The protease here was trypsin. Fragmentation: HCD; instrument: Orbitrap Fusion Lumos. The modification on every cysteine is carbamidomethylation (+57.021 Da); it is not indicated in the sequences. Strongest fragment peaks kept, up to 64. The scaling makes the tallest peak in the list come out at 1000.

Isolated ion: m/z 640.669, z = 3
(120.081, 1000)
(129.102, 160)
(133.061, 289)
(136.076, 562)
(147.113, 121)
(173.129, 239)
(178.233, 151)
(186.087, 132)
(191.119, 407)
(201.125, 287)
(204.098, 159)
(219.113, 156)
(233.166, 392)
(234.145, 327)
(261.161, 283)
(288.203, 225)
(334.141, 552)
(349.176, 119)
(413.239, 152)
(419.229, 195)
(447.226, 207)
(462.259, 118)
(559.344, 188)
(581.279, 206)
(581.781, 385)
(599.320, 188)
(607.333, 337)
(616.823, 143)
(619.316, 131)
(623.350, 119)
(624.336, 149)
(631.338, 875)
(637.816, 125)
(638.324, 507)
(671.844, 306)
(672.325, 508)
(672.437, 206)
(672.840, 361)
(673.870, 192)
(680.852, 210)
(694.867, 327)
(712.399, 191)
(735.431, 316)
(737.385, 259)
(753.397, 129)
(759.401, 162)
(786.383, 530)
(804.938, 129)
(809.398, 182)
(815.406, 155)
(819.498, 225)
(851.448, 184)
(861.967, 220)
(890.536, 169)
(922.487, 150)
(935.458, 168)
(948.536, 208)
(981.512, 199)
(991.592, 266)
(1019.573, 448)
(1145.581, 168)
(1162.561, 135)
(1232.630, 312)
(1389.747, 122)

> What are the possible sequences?
FADLIQSGTFQLHLDSK
Estimated confidence: very high, 99%

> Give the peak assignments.
147.11 (y1) | 234.15 (y2) | 349.18 (y3) | 462.26 (y4) | 599.32 (y5) | 712.40 (y6) | 1145.58 (y10) | 1232.63 (y11) | 616.82 (y11^2) | 680.85 (y12^2) | 737.39 (y13^2) | 851.45 (y15^2) | 219.11 (b2) | 334.14 (b3) | 447.23 (b4) | 129.10 (y1-18) | 671.84 (y12-18^2) | 672.33 (y12-17^2) | 815.41 (b8-17) | 191.12 (a2) | 419.23 (a4) | 413.24 (int. ADLI) | 120.08 (immonium F)

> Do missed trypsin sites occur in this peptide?
No missed sites.

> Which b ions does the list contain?
b2, b3 and b4.

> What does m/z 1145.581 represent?
m/z 1145.581 is due to y10, that is, the last 10 residues (GTFQLHLDSK), charge 1+.

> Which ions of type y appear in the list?
y1, y2, y3, y4, y5, y6, y10, y11, y12, y13 and y15.